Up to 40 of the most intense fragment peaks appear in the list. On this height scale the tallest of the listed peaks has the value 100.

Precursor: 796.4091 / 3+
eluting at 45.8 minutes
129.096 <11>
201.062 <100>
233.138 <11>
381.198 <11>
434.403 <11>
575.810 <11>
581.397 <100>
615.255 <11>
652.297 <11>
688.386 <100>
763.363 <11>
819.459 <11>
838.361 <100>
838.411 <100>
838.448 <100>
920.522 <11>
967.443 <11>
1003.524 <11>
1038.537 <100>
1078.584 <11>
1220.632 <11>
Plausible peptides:
1. AVLVDHALTTGAAEAEGEATVFSK | 90%
Chemical formula: C104H167N27O37 | Calculated mass: 2386.2016 Da | From protein: Phenylalanine ammonia-lyase (QYE76_023789, A0AAD8VSM0) | Protein positions: 583-606 | Organism: Lolium multiflorum | Observed mass: 2386.205 Da | Stretches of unproven order: A1-L8, T10-G11, G17-K24
Fragment ions:
- 688.386: b7-H2O+
- 838.448: y8+
- 1038.537: y10+
- 819.459: b8+
- 920.522: b9+
- 967.443: y9+
- 1003.524: b10-H2O+
- 1078.584: b11+
- 1220.632: b13+

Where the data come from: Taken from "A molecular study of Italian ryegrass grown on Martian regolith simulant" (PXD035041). The specimen is from Lolium multiflorum. Conditions of this sample: material: root. Peptides were generated by digestion with trypsin. MS/MS acquired on TripleTOF 6600.